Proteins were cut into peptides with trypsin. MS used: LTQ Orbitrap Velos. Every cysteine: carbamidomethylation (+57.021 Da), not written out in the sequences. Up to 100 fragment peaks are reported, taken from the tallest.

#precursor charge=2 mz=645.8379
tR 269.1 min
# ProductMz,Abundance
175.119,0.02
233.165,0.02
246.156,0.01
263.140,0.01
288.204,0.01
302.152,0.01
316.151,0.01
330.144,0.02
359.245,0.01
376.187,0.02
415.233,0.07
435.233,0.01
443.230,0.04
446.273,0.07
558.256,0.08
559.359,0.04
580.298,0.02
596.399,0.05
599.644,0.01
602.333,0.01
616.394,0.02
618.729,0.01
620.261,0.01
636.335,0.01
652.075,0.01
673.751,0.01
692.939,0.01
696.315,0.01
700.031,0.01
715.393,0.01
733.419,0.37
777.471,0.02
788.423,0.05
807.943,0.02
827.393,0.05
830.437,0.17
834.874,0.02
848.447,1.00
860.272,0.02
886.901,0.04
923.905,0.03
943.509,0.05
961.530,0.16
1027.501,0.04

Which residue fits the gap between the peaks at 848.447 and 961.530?
Here the gap is 113.083, a match for leucine or isoleucine (L/I) with its residue mass of 113.084.

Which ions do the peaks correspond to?
y1 at 175.119; y2 at 246.156; a3 at 302.152; internal IDS at 316.151; b3 at 330.144; internal FID at 376.187; a4 at 415.233; b4 at 443.230; y4 at 446.273; b5 at 558.256; y5 at 559.359; y7 at 733.419; b8-18 at 827.393; y8-18 at 830.437; y8 at 848.447; y9 at 961.530; b10-18 at 1027.501

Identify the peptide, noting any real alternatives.
(-17.03)-QAFIDSSISLAR, 99%

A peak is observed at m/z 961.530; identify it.
m/z 961.530 is due to y9, that is, the last 9 residues (IDSSISLAR), charge 1+.

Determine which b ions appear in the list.
b3, b4 and b5.